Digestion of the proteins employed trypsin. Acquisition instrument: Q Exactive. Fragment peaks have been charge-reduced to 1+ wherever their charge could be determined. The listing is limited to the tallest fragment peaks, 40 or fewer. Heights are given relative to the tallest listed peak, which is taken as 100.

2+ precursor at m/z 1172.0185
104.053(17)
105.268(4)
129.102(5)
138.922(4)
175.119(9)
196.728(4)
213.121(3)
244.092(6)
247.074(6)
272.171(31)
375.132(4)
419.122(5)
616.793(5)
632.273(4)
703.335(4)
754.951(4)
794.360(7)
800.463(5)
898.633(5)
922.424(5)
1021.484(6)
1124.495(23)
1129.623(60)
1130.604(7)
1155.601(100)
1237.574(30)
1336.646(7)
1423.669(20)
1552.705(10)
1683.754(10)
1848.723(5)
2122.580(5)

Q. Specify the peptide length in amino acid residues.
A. Residues: 20.

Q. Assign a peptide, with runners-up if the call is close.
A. GDMDQIMESVLCVQYTEEPR
Probability: 0.99
Other candidates: nothing close

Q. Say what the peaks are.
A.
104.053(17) imm. M
105.268(4) ?
129.102(5) ?
138.922(4) ?
175.119(9) y1
196.728(4) ?
213.121(3) ?
244.092(6) DQ internal
247.074(6) DM internal
272.171(31) y2
375.132(4) MDQ internal
419.122(5) b4
616.793(5) ?
632.273(4) ?
703.335(4) y12-18^2
754.951(4) ?
794.360(7) y6
800.463(5) ?
898.633(5) ?
922.424(5) y7
1021.484(6) y8
1124.495(23) y9
1129.623(60) ?
1130.604(7) ?
1155.601(100) ?
1237.574(30) y10
1336.646(7) y11
1423.669(20) y12
1552.705(10) y13
1683.754(10) y14
1848.723(5) ?
2122.580(5) ?

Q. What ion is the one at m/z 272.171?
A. Ion y2 is the peak at m/z 272.171: the last 2 residues (PR), charge 1+.